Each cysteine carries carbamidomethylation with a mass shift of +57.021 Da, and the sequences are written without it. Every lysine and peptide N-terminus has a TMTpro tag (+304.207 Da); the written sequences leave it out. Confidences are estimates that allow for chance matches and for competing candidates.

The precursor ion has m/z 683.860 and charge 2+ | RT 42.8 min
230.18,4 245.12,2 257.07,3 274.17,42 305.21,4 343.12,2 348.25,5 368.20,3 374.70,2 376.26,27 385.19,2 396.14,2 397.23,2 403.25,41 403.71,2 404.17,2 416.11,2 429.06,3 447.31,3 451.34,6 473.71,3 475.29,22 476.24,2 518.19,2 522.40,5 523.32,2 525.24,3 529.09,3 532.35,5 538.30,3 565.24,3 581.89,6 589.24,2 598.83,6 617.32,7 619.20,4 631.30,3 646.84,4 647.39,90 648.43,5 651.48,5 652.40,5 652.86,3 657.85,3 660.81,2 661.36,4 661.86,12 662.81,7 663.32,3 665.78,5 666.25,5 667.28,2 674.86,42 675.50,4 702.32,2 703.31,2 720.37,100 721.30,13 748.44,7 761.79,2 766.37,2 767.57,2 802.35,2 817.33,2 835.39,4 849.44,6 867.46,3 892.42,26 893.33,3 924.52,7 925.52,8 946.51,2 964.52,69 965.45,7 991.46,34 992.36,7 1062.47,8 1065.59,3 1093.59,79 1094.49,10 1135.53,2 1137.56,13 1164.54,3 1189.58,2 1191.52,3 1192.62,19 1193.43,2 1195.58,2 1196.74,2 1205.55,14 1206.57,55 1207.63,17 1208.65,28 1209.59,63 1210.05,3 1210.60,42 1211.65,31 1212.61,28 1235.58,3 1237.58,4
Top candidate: AVGDTTDEVR (confidence 99%)
Explained intensity: 58%
Bond coverage: 9 of 9
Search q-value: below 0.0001
Protein match: tRNA threonylcarbamoyladenosine biosynthesis protein TsaE (KY5_4837, A0A291QEJ5)
Order taken from the database: none
Ions assigned:
- y2+, 274.17
- y3+, 403.25
- y4+, 518.19
- y6+, 720.37
- y7+, 835.39
- y8+, 892.42
- y9+, 991.46
- b1+, 376.26
- b2+, 475.29
- b3+, 532.35
- b4+, 647.39
- b5+, 748.44
- b6+, 849.44
- b7+, 964.52
- b8+, 1093.59
- b9+, 1192.62
- y3-H2O+, 385.19
- y6-H2O+, 702.32
- y7-H2O+, 817.33
- b7-H2O+, 946.51
- a1+, 348.25
- a2+, 447.31
- a8+, 1065.59
- precursor-H2O++, 674.86
- b2+ M+1, 476.24
- b4+ M+1, 648.43
- y6+ M+1, 721.30
- y8+ M+1, 893.33
- b7+ M+1, 965.45
- y9+ M+1, 992.36
- b8+ M+1, 1094.49
- b9+ M+1, 1193.43

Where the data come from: The sample was obtained from Streptomyces formicae. Recorded for this sample: material: whole-cell biomass; medium: SFM agar; time: 5 days growth. Protease used: trypsin. Instrument: Orbitrap Eclipse; fragmentation: CID. Fragment masses are of low resolution, good to about 0.5 m/z.